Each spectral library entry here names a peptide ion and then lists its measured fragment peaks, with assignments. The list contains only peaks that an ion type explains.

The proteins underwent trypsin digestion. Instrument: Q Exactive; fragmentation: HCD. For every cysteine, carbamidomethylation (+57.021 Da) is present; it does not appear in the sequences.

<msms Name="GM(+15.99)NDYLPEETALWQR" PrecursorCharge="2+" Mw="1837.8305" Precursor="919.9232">
<mz_array>136.075 175.118 205.064 230.077 303.177 319.106 356.144 370.135 377.110 393.139 434.132 489.256 580.169 597.194 641.309 646.284 673.379 774.423 903.470 1032.506 1111.559 1112.537 1129.561 1242.646 1405.705</mz_array>
<intensity_array>572 643 995 353 424 295 273 294 280 750 945 731 412 309 272 552 328 724 547 268 249 358 10000 1655 500</intensity_array>
<annotation>"imm Y" "y1" "b2" "internal ND" "y2" "b3" "internal PEE" "b4-CH4SO" "internal M(+15.99)ND" "internal NDY" "b4" "y3" "b5-NH3" "b5" "internal PEETAL" "b6-CH4SO" "y5" "y6" "y7" "y8" "y9-H2O" "y9-NH3" "y9" "y10" "y11"</annotation>
</msms>
Estimated probability: 99%